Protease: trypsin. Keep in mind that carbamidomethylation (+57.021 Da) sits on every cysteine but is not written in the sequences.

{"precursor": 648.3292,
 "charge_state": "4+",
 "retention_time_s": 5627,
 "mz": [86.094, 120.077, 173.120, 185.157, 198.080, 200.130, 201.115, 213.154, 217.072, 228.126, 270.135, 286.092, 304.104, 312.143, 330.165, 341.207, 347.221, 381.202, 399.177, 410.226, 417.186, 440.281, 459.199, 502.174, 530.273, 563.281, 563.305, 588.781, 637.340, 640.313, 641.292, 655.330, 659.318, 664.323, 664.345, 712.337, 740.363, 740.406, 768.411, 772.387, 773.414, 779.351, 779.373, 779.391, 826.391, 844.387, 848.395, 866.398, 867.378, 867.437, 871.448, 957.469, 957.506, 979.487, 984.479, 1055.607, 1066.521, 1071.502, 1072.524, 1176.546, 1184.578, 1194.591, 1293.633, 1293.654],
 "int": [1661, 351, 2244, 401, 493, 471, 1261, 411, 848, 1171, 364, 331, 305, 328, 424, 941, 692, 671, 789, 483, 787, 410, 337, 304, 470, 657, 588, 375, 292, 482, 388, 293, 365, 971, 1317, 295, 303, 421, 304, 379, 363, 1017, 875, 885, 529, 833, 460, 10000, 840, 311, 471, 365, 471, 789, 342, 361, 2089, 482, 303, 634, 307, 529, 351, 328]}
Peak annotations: y8 866.40; y10 1066.52; imm L/I 86.09; y6 664.35; y7 779.37; b8 844.39; b4-18 399.18; y9 979.49; y3 347.22; y11-18 1176.55; y5 563.31; b8-18 826.39; y11 1194.59; b9 957.51; b5 530.27; y8-18 848.40; internal LSE 330.17; internal NILV 440.28; y11-18^2+ 588.78; b6 659.32; y12 1293.65; b7-18 712.34
Best match: SLSEIEANINILVQSISDTSESIK
P(correct): 90%
Theoretical neutral mass: 2589.3385 Da; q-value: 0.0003; Measured neutral mass: 2589.288 Da; Stretches of unproven order: S1-I5, A7-N8, N10-L12, S20-E21, S22-K24